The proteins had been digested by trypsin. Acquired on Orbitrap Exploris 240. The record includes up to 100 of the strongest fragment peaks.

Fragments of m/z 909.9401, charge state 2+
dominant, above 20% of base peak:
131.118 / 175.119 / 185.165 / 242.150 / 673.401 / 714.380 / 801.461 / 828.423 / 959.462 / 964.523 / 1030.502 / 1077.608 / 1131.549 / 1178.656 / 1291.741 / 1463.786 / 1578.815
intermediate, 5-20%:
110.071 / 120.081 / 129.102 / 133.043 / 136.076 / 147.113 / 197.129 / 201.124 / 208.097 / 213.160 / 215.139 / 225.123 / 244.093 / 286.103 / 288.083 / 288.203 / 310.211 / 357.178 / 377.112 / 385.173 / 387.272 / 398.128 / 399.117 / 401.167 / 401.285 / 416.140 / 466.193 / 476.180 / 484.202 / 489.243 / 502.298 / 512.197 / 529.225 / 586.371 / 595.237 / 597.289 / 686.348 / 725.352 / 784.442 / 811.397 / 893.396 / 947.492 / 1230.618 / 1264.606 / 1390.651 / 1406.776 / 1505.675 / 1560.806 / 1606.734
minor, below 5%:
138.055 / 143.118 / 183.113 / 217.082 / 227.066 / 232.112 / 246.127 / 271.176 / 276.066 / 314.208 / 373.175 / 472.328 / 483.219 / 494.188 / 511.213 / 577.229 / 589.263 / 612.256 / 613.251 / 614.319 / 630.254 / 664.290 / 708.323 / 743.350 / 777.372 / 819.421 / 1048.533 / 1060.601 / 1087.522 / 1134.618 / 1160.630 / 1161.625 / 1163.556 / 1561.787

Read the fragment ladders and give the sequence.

Precursor neutral mass is 1817.866 Da (m/z 909.9401, charge state 2+).

From a start of water plus a proton (19.018), the y ions read from the C-terminal end:
y1 175.119: +156.101 = R
y2 288.203: +113.084 = L/I
y3 387.272: +99.069 = V
y4 502.298: +115.026 = D
y6 714.380: +212.082 = a gap that fits D + P (order open)
y7 828.423: +114.043 = N
y8 959.462: +131.039 = M
y9 1030.502: +71.040 = A
y10 1131.549: +101.047 = T
y11 1230.618: +99.069 = V
y12 1390.651: +160.033 = C(+57.02)
y13 1505.675: +115.024 = D
y14 1606.734: +101.059 = T
Remainder from the last y ion to MH+: 212.14 = a gap that fits L/I + V (order open)

b ions: N-terminus first, starting mass one proton (1.007):
b2 213.160: +212.153 = a gap that fits L/I + V (order open)
b3 314.208: +101.048 = T
b5 589.263: +275.055 = a gap that fits C(+57.02) + D (order open)

The steps fix <212.153>TDC[+57.0215]VTAMN<212.082>DVLR, where a mass stands for residues that they leave open. Read L as L or I.

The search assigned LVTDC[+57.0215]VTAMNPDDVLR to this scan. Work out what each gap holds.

212.153 Da is LV, whose residues add up to 212.152.
212.082 Da is PD, whose residues add up to 212.080.
Total: 1817.865 Da calculated, 1817.866 Da from the precursor.

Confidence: high, 99%
Annotated peaks:
imm C(cam)	133.043
y1+	175.119
a2+	185.165
b2+	213.160
y2-NH3+	271.176
y2+	288.203
b3+	314.208
int TDC[+57.0215]	377.112
y3+	387.272
int VTDC[+57.0215]	476.180
y4+	502.298
b5+	589.263
y6+	714.380
y7-NH3+	811.397
y7+	828.423
y8+	959.462
y9+	1030.502
y10+	1131.549
y11+	1230.618
y12+	1390.651
y13+	1505.675
y14+	1606.734
Probably co-isolated: LQDGDLTLYQSNAILR (2+), giving b2+ 242.150, b3+ 357.178, y3+ 401.285, y4+ 472.328, b5+ 529.225, y5+ 586.371, y6+ 673.401, y7+ 801.461, y8+ 964.523, y9+ 1077.608, y10+ 1178.656, y11+ 1291.741, y12+ 1406.776, y13+ 1463.786, y14+ 1578.815